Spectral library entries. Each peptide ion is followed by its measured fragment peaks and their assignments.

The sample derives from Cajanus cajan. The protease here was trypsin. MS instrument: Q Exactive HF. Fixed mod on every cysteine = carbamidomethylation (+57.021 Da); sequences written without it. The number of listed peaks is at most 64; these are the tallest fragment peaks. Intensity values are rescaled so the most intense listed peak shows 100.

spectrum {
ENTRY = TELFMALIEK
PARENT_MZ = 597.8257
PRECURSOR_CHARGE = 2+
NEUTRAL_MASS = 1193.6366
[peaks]
130.0858 = 3 [y1-NH3]
136.0756 = 7
140.0707 = 32
147.1127 = 16 [y1]
159.0760 = 5
168.0656 = 15
185.0920 = 12
203.0860 = 4 [int MA]
203.1027 = 98 [a2]
203.1145 = 4
215.1392 = 4
223.4947 = 31
223.5101 = 9
223.5196 = 10
223.5293 = 6
223.5389 = 4
227.1759 = 4 [int LI]
231.0977 = 100 [b2]
233.1650 = 18 [int LF-CO]
251.1209 = 4 [int FM-CO]
258.1442 = 20 [y2-H2O]
261.1602 = 6 [int LF]
276.1551 = 14 [y2]
279.1163 = 12 [int FM]
316.1696 = 20 [int MAL]
344.1802 = 6 [b3]
350.1534 = 25 [int FMA]
389.2394 = 25 [y3]
392.2003 = 6 [int LFM]
401.2570 = 4
418.2140 = 4
429.2527 = 6 [int MALI]
435.2419 = 5
445.2112 = 4
463.2373 = 26 [int LFMA]
502.3254 = 9 [y4]
548.3238 = 10
552.3150 = 4
573.3599 = 20 [y5]
576.3196 = 13
704.4014 = 32 [y6]
761.3945 = 4
851.4684 = 38 [y7]
964.5562 = 23 [y8]
}
Match confidence: confident, 99%

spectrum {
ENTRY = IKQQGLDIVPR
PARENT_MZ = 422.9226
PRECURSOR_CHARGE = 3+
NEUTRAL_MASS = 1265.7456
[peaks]
130.0863 = 18
136.0756 = 34
140.0818 = 6
141.1022 = 6
143.1180 = 36
147.1129 = 29
155.0815 = 34
158.0924 = 9 [y1-NH3]
171.1124 = 7
175.1190 = 39 [y1]
183.1494 = 11
185.1648 = 19
193.0972 = 6
201.1234 = 21
209.1032 = 12
222.1238 = 6
222.6470 = 6
222.6604 = 11
229.1184 = 7
232.1404 = 6
232.6289 = 13
238.6344 = 6
240.1341 = 7
242.1864 = 6 [b2]
249.1229 = 6
253.0932 = 11
255.1450 = 33 [y2-NH3]
258.1451 = 7
272.1715 = 55 [y2]
283.1581 = 16
286.1398 = 8 [int GLD]
296.1484 = 26
297.1188 = 6
310.1761 = 25
316.6752 = 9
318.1443 = 19
324.1305 = 22
336.1548 = 8
355.1968 = 6
367.1969 = 27
371.2402 = 38 [y3]
379.2082 = 6
395.2042 = 7
410.2389 = 8
464.2503 = 100
484.3240 = 61 [y4]
494.2357 = 50
522.2668 = 6
535.2906 = 6
538.2975 = 6 [b5-NH3]
557.3040 = 9
565.3094 = 20
577.3356 = 7 [y10²⁺]
591.2898 = 12
593.3041 = 82
599.3510 = 68 [y5]
632.3428 = 19
670.3523 = 9
674.3909 = 12
712.4348 = 6 [y6]
769.4573 = 10 [y7]
783.4377 = 10 [b7]
880.4885 = 6 [y8-NH3]
897.5165 = 8 [y8]
}
Match confidence: confident, 99%

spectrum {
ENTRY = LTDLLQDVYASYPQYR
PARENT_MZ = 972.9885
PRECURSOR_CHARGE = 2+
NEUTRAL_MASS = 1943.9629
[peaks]
136.0757 = 7 [imm. Y]
147.1127 = 6
159.0914 = 17
169.2900 = 4
175.1189 = 21 [y1]
197.1284 = 15 [b2-H2O]
199.1805 = 9 [int LL-CO]
201.1231 = 19 [int DL-CO]
215.1385 = 15 [b2]
217.0807 = 5 [int TD]
226.1182 = 18 [int PQ]
227.1751 = 21 [int LL]
229.1182 = 20 [int DL]
242.1496 = 9 [int LQ]
244.0925 = 8 [int QD]
302.5508 = 18
312.1549 = 47 [b3-H2O]
330.1656 = 89 [b3]
338.1821 = 5 [y2]
342.2018 = 16 [int DLL]
356.2179 = 5
357.1764 = 9 [int LQD]
398.2275 = 6
415.2540 = 25 [a4]
423.1854 = 5
425.2380 = 6 [b4-H2O]
443.2494 = 36 [b4]
470.2636 = 4 [int DLLQ]
487.2667 = 40
546.2657 = 30 [y4-NH3]
556.3322 = 9 [b5]
563.2935 = 77 [y4]
726.3547 = 35 [y5]
813.3882 = 55 [y6]
884.4246 = 68 [y7]
1047.4884 = 100 [y8]
1146.5573 = 63 [y9]
1261.5830 = 70 [y10]
1371.6199 = 7 [y11-H2O]
1372.6204 = 25 [y11-NH3]
1389.6423 = 78 [y11]
1502.7301 = 31 [y12]
1731.8456 = 5
}
Match confidence: confident, 99%

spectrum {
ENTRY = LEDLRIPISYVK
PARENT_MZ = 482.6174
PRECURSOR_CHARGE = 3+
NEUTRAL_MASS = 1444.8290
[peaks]
130.0863 = 55 [y1-NH3]
136.0756 = 100 [imm. Y]
147.1128 = 73 [y1]
159.0916 = 19
173.1284 = 47 [int IS-CO]
175.1190 = 15
183.1493 = 14
201.1235 = 12 [int IS]
215.1389 = 74 [a2]
222.9355 = 10
223.1075 = 16 [int SY-CO]
228.1708 = 10 [y2-H2O]
235.1441 = 8
243.1339 = 20 [b2]
246.1235 = 11
246.1810 = 47 [y2]
251.1024 = 14 [int SY]
253.1658 = 14
274.1183 = 11
280.1648 = 8 [int PIS-H2O]
298.1756 = 11 [int PIS]
362.7024 = 10
385.2188 = 20 [int DLR]
409.2451 = 11 [y3]
487.2642 = 13
496.2802 = 26 [y4]
498.3027 = 10 [int DLRI]
514.2617 = 21 [int EDLR]
544.8447 = 65 [y9²⁺]
593.4134 = 9
599.3530 = 10 [a5]
602.3584 = 36 [y10²⁺]
609.3392 = 9 [b5-H2O]
623.8199 = 28
627.3465 = 40 [b5]
662.4338 = 14
666.8792 = 38 [y11²⁺]
680.4452 = 30
706.4136 = 28 [y6]
708.4406 = 15
712.4319 = 9 [a6]
740.4312 = 11 [b6]
777.4621 = 25
795.4724 = 37
809.4870 = 9 [a7]
815.5143 = 32
819.4924 = 8 [y7]
837.4835 = 12 [b7]
843.5088 = 38
906.5037 = 32
914.5812 = 32
924.5142 = 40
930.5402 = 34
942.5781 = 19
956.4921 = 8
958.5353 = 47
959.5266 = 11
1029.6088 = 28
1057.6005 = 14
1059.5826 = 31
1069.5686 = 13
1087.5771 = 51
1158.6505 = 28
1186.6453 = 14
}
Match confidence: confident, 99%

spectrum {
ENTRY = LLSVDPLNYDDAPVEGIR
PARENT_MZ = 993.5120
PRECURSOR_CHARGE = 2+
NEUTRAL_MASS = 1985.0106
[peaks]
136.0759 = 5 [imm. Y]
159.1126 = 15 [int SV-CO]
175.1193 = 8 [y1]
183.1494 = 20 [int PL-CO]
185.0922 = 4 [int DP-CO]
187.1078 = 4 [int SV]
199.1803 = 43 [a2]
201.1231 = 6 [int LS]
211.1443 = 9 [int PL]
213.0867 = 14 [int DP]
227.1756 = 28 [b2]
229.0932 = 5
296.1968 = 24 [b3-H2O]
302.1346 = 20 [int SVD]
314.2073 = 14 [b3]
325.1870 = 15 [int PLN]
326.1711 = 7 [int DPL]
345.2245 = 33 [y3]
397.2068 = 6 [int APVE]
411.2238 = 5
415.2178 = 7 [int LSVD]
474.2686 = 5 [y4]
480.2035 = 5
627.3249 = 6
670.3875 = 53 [y6]
730.3671 = 16
741.4258 = 90 [y7]
779.1140 = 6
790.3857 = 16
827.3687 = 5
856.4519 = 34 [y8]
905.4084 = 7
971.4768 = 52 [y9]
1020.4376 = 15
1133.5292 = 7
1134.5377 = 46 [y10]
1248.5814 = 51 [y11]
1293.5507 = 30
1361.6672 = 18 [y12]
1406.6333 = 23
1458.7178 = 100 [y13]
1573.7432 = 22 [y14]
}
Match confidence: confident, 99%

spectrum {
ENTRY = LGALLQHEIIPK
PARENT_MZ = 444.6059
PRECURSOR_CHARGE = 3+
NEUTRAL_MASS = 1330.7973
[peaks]
130.0863 = 8 [y1-NH3]
136.0757 = 2
143.1179 = 7 [a2]
147.1127 = 18 [y1]
149.0448 = 15
157.1331 = 6
167.0555 = 8
171.1126 = 16 [b2]
175.1190 = 6
185.1284 = 2
197.1281 = 7
199.1807 = 2
221.1036 = 2
223.0636 = 2
225.0431 = 7
226.1551 = 16 [y2-H2O]
242.1499 = 21 [b3]
244.1655 = 62 [y2]
249.0981 = 5
255.1451 = 2
266.1254 = 2
267.1084 = 10
272.1719 = 2
324.9861 = 7
341.0171 = 18
342.9966 = 5
355.2334 = 5 [b4]
357.2490 = 6 [y3]
359.0280 = 100
362.1819 = 7 [int HEI-H2O]
378.1393 = 5
380.1921 = 9 [int HEI]
395.1672 = 4 [int QHE]
423.1630 = 2
429.0864 = 2
463.2286 = 2
465.2809 = 5
470.3330 = 2 [y4]
475.2647 = 1
490.2404 = 2
491.2223 = 8
492.2582 = 8
492.2930 = 2 [int LLQH]
493.2768 = 11 [int HEII]
508.2518 = 13 [int LQHE]
592.3552 = 2
593.3408 = 4
599.3738 = 4 [y5]
603.3250 = 2
604.3156 = 2
607.2839 = 5
609.8647 = 4 [y11²⁺]
620.3525 = 5
621.3350 = 20
692.3723 = 6
734.4207 = 12
736.4354 = 9 [y6]
749.3926 = 23
805.4553 = 6
834.4803 = 4 [a8]
847.4979 = 5
862.4774 = 21 [b8]
975.5623 = 11 [b9]
977.5728 = 5 [y8]
}
Match confidence: confident, 99%